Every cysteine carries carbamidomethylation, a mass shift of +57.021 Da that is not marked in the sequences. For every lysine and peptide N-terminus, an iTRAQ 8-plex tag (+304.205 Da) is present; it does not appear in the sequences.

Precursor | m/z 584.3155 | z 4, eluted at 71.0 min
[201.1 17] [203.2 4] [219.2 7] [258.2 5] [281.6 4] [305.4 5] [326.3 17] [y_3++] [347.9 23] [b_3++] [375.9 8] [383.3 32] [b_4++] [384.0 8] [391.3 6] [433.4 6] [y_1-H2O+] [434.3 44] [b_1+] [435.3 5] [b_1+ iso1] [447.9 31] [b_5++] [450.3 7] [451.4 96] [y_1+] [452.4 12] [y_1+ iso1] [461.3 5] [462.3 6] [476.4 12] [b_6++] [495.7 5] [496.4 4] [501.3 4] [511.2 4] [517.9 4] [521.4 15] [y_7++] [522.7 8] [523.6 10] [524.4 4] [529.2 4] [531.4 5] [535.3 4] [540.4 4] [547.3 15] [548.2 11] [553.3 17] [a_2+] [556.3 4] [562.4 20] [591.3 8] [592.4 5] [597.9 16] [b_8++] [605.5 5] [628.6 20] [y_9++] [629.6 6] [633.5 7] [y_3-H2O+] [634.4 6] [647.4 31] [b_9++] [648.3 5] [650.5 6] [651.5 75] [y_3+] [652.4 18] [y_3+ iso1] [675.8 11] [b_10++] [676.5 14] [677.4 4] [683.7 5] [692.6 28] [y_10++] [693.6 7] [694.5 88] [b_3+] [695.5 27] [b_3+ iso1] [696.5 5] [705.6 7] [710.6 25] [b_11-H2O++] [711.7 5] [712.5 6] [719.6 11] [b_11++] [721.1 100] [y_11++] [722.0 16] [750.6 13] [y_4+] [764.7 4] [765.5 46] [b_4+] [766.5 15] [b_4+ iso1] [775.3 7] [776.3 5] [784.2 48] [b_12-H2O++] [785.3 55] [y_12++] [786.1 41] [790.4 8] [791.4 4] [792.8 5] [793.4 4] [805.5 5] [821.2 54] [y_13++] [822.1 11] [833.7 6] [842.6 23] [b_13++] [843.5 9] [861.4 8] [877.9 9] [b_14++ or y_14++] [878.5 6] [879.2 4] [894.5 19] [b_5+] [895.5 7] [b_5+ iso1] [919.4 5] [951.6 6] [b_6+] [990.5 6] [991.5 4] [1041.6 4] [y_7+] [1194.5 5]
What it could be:
1) EFLAEGQDVGSFVAEK [99%]
Modifications: only the fixed ones; Intensity explained: 70%; Cleavages seen: 13 of 15

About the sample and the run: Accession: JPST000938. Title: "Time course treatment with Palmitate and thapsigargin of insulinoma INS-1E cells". The sample material stems from Rattus rattus. Recorded for this sample: material: INS-1E insulinoma cells; strain: INS-1E. The protease here was trypsin. Instrument: LTQ Orbitrap Velos; fragmentation: CID. The fragment scans are low resolution (about ±0.5 m/z).